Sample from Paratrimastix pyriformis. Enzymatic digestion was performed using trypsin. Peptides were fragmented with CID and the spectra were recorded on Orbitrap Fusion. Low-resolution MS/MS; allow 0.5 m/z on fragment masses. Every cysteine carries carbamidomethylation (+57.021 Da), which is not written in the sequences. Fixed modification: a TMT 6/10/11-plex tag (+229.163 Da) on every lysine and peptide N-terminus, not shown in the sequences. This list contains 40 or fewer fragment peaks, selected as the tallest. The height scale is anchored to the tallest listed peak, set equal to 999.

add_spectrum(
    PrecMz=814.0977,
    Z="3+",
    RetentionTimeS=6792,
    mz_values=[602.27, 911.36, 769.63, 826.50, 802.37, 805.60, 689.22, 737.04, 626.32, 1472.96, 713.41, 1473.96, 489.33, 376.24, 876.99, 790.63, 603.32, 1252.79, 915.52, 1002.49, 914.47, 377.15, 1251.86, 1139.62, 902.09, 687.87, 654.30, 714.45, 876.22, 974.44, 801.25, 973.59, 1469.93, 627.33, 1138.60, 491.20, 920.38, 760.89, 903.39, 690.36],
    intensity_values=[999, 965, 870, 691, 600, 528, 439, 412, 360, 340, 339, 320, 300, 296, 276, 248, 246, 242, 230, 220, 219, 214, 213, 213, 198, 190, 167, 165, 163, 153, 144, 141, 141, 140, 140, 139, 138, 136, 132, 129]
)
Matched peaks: 376.24 [y1], 602.27 [y3], 689.22 [y4], 903.39 [y6], 687.87 [b10 2+], 769.63 [b11 2+], 876.22 [b13 2+], 920.38 [b14 2+], 801.25 [b5-H2O], 914.47 [b6-H2O], 802.37 [b5-NH3 or y12-H2O 2+], 603.32 [y3 isotope]
Rank 1: FQQDALEANQYLTSPEK (confidence 0.90)
Modified residues: only the fixed ones; Chemical formula: C103[13C]8H172N24[15N]2O35; Share of listed intensity explained: 36%; Bonds covered: 5 of 16; Neutral mass: 2439.271 Da; Order not fixed by the main ion series: F1-Q10, L12-T13, P15-E16